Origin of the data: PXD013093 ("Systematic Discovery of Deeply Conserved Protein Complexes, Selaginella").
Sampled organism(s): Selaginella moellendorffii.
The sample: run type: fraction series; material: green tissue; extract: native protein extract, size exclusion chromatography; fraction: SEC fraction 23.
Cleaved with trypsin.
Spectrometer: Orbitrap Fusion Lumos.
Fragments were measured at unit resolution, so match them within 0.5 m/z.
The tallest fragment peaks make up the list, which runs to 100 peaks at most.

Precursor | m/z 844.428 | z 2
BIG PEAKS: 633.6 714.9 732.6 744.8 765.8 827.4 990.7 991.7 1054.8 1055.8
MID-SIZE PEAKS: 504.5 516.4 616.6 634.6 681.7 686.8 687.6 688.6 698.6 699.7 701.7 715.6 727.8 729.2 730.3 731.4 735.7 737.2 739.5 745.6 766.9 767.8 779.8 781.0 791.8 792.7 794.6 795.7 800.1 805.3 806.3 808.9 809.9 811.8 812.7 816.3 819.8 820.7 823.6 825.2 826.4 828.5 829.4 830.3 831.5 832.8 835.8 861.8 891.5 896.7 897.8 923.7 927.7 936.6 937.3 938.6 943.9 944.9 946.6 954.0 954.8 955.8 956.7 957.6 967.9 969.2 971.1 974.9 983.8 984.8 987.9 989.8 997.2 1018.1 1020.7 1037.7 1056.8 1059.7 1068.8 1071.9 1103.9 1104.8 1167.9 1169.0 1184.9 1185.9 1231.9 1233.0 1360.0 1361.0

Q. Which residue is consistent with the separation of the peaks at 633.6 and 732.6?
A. Gap: 99.0 | Match: valine (V) | Residue mass: 99.1

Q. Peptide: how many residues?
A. 14 residues.

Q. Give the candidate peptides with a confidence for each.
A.
1. SIQQQIEEVESEIR, 99%

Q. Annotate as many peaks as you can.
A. 744.8 y12^2, 990.7 y8, 633.6 y5, 732.6 y6, 991.7 y8 iso1, 1103.9 y9, 715.6 y6-17, 504.5 y4, 1104.8 y9 iso1, 1037.7 b9-18, 1231.9 y10, 698.6 b6, 1360.0 y11, 835.8 prec-18^2, 634.6 y5 iso1, 956.7 b8, 1361.0 y11 iso1, 1233.0 y10 iso1

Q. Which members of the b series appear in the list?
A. b6 and b8.

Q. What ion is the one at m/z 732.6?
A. The peak at m/z 732.6 is assigned to y6, which represents the last 6 residues (VESEIR), charge 1+.

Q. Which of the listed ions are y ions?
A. y4, y5, y6, y8, y9, y10, y11 and y12.

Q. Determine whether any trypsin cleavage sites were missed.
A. No missed cleavages.